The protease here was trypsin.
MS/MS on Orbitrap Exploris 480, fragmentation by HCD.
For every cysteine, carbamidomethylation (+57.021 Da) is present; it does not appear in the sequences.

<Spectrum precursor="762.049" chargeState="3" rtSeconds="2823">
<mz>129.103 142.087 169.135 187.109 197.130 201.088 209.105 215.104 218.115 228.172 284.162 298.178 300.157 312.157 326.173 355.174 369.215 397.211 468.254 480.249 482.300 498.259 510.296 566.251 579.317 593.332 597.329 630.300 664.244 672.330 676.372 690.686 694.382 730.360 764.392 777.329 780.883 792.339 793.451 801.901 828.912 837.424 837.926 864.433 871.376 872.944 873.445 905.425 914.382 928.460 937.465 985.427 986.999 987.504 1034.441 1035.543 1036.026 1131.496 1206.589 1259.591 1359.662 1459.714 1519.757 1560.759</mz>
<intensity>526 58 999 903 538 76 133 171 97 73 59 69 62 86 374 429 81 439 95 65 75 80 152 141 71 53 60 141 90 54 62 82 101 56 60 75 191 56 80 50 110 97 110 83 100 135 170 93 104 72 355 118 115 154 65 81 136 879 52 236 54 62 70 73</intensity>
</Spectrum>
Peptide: DVPVEALTTVKPYCNEIHAQ
Conf.: 99%
Backbone bonds with an ion: 13 of 19
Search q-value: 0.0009
Precursor neutral mass: 2283.125 Da
Cleavage: one end was not made by the enzyme
Stretches of unproven order: D1-V2, T9-V10, C14-I17, A19-Q20
Peak labels:
169.135: internal-VP-CO
187.109: a2
197.130: internal-VP
201.088: y2-NH3
209.105: internal-HA
215.104: b2
218.115: y2
228.172: internal-VK
284.162: a3
300.157: internal-VEA
312.157: b3
326.173: internal-PVE
355.174: y3
397.211: internal-PVEA
510.296: internal-PVEAL
566.251: y9 2+
630.300: y10 2+
664.244: internal-PYCNE
690.686: y18 3+
730.360: y12 2+
777.329: internal-PYCNEI
780.883: y13 2+
828.912: y14-NH3 2+
837.424: y14 2+
837.926: y14 2+ isotope
864.433: y15-NH3 2+
871.376: y7
872.944: y15 2+
873.445: y15 2+ isotope
928.460: y16-H2O 2+
937.465: y16 2+
986.999: y17 2+
987.504: y17 2+ isotope
1034.441: y8
1131.496: y9
1259.591: y10
1459.714: y12
1560.759: y13